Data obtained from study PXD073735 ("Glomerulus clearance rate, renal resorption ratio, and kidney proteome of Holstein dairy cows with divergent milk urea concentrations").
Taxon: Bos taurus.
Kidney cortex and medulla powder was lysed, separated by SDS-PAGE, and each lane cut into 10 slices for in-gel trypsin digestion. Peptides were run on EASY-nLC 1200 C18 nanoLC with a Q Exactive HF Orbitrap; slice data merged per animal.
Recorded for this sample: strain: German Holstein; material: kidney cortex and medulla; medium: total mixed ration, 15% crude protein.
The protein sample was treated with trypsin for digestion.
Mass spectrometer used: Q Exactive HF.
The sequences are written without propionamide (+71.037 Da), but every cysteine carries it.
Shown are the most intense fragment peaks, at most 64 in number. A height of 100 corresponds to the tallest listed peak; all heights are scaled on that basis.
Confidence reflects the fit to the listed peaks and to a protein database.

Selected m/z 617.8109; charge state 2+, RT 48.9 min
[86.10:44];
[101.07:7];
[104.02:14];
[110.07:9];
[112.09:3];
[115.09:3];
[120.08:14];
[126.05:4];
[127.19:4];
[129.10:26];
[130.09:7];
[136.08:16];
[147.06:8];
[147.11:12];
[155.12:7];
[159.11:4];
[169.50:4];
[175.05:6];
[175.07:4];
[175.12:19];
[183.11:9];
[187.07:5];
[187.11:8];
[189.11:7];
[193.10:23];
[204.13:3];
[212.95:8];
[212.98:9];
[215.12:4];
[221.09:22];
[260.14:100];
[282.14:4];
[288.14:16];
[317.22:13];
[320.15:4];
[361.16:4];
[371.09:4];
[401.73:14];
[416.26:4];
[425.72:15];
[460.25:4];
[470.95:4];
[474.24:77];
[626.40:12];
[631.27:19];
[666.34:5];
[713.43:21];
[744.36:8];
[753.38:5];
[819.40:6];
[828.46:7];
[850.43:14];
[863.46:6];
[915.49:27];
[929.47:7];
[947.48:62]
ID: CIPPSYADLGK (confidence 99%)
Calculated monoisotopic mass: 1233.6064 Da
Cleavages seen: 7 of 10
Observed mass: 1233.607 Da
Specificity: one end was not made by the enzyme
Residues the ladder does not order: C1-I2, Y6-D8
Annotation: 147.11 [y(1)], 204.13 [y(2)], 317.22 [y(3)], 666.34 [y(6)], 753.38 [y(7)], 850.43 [y(8)], 425.72 [y(8)^2+], 947.48 [y(9)], 474.24 [y(9)^2+], 288.14 [b(2)], 129.10 [y(1)-H2O], 130.09 [y(1)-NH3], 187.11 [y(2)-NH3], 929.47 [y(9)-H2O], 147.06 [a(1)], 260.14 [a(2)], 187.07 [internal AD], 631.27 [internal PPSYAD], 86.10 [immonium L/I], 136.08 [immonium Y]